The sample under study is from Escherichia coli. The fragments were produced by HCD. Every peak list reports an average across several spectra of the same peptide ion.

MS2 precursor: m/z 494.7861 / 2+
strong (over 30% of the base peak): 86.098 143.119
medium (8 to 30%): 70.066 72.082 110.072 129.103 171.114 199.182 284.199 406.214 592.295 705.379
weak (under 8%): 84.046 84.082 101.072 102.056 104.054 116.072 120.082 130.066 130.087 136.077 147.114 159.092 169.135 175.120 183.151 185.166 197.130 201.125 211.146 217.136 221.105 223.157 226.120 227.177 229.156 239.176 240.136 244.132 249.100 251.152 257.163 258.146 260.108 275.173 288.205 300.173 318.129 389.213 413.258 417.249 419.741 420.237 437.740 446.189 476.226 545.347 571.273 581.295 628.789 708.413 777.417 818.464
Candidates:
1) GLLLWMQK: 99%
PTMs: none
Monoisotopic mass: 987.5576 Da
Matched intensity: 62%
Backbone bonds with an ion: 6 of 7
Protein: Thiamine-binding periplasmic protein (thiB, P31550)
Matched peaks:
immonium L/I	86.098
a2	143.119
b2	171.114
y4	592.295
y1-18	129.103
internal-LL-28	199.182
y5	705.379
y3	406.214
b3	284.199
immonium K-17	84.082
y2	275.173
y2-17	258.146
y6	818.464
y1	147.114
immonium W	159.092
y2-18	257.163
immonium Q	101.072
internal-LW	300.173
immonium Q-17	84.046
internal-LL	227.177
y1-17	130.087
immonium M	104.054
internal-MQ	260.108
internal-LLW	413.258
internal-WM	318.129
internal-WMQ	446.189